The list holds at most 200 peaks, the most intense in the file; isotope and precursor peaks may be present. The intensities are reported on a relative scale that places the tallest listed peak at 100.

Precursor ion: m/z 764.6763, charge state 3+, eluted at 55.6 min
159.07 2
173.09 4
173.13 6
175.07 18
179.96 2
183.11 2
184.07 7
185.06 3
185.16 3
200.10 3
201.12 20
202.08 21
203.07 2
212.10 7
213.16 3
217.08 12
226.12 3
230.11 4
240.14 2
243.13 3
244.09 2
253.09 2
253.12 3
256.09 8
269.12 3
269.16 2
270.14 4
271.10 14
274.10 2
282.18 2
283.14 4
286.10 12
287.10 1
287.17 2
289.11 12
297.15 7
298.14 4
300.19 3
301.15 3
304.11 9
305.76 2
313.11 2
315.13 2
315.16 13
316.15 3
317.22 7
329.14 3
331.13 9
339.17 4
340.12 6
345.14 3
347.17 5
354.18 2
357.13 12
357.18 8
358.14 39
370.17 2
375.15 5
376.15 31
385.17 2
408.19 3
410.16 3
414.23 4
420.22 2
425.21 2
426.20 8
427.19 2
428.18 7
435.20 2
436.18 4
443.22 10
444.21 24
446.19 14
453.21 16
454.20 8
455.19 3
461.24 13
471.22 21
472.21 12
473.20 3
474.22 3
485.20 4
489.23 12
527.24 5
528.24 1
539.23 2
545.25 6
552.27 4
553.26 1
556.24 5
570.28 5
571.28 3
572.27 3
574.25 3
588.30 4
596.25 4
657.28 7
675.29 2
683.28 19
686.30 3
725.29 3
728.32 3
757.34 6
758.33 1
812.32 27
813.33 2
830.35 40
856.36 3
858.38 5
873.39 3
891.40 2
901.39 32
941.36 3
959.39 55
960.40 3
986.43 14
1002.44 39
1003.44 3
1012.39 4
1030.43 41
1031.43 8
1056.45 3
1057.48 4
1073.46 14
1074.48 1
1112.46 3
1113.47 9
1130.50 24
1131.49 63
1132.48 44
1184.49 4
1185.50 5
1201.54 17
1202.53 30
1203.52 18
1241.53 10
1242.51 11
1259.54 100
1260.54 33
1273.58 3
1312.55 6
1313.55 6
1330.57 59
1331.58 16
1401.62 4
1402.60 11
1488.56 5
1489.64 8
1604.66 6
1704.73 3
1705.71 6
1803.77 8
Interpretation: SSNSLVTDSAAGATAFSC(gsh)GLK
Estimated probability: 90%
Mods: glutathionylation on C18
Chemical formula: C92H150N26O38S2
Monoisotopic mass: 2291.0046 Da
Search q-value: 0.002
Neutral mass: 2291.007 Da
Residues the ladder does not order: T7-S9, G19-K21
Fragment ions:
| m/z | ion |
|---|---|
| 173.09 | internal-AT |
| 173.13 | internal-SL-CO |
| 175.07 | b2 |
| 183.11 | internal-SL-H2O |
| 184.07 | internal-SN-H2O |
| 185.06 | internal-DS-H2O |
| 185.16 | internal-LV-CO |
| 200.10 | internal-AAG |
| 201.12 | internal-SL |
| 202.08 | internal-SN |
| 203.07 | internal-DS |
| 212.10 | internal-SAA-H2O |
| 213.16 | internal-LV |
| 217.08 | internal-TD |
| 230.11 | internal-SAA |
| 256.09 | internal-DSA-H2O |
| 271.10 | b3-H2O |
| 274.10 | internal-DSA |
| 286.10 | internal-TDS-H2O |
| 287.10 | internal-TDS-H2O M+1 |
| 289.11 | b3 |
| 297.15 | internal-NSL-H2O |
| 298.14 | internal-VTD-H2O |
| 300.19 | y3-NH3 |
| 301.15 | internal-AGAT |
| 304.11 | internal-TDS |
| 315.16 | internal-NSL |
| 316.15 | internal-VTD |
| 317.22 | y3 |
| 358.14 | b4-H2O |
| 375.15 | internal-TDSA |
| 376.15 | b4 |
| 414.23 | internal-NSLV |
| 461.24 | a5 |
| 471.22 | b5-H2O |
| 472.21 | b5-NH3 |
| 489.23 | b5 |
| 570.28 | b6-H2O |
| 571.28 | b6-H2O M+1 |
| 588.30 | b6 |
| 657.28 | y11-NH3 2+ |
| 725.29 | y4 |
| 812.32 | y5 |
| 813.33 | y5 M+1 |
| 873.39 | b9-H2O |
| 891.40 | b9 |
| 959.39 | y6 |
| 960.40 | y6 M+1 |
| 1002.44 | y18 2+ |
| 1030.43 | y7 |
| 1031.43 | y7 M+1 |
| 1073.46 | b12-NH3 |
| 1074.48 | b12-NH3 M+1 |
| 1113.47 | y8-H2O |
| 1131.49 | y8 |
| 1184.49 | y9-H2O |
| 1185.50 | y9-NH3 |
| 1202.53 | y9 |
| 1241.53 | y10-H2O |
| 1242.51 | y10-NH3 |
| 1259.54 | y10 |
| 1260.54 | y10 M+1 |
| 1312.55 | y11-H2O |
| 1313.55 | y11-H2O M+1 |
| 1330.57 | y11 |
| 1331.58 | y11 M+1 |
| 1401.62 | y12 |
| 1704.73 | y15 |
| 1803.77 | y16 |

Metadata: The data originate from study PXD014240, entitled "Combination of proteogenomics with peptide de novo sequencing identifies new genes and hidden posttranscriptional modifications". Organism: Sordaria macrospora. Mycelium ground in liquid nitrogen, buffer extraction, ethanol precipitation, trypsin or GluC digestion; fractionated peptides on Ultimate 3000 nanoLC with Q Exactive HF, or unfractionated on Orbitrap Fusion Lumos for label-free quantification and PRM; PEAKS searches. The proteins underwent trypsin digestion.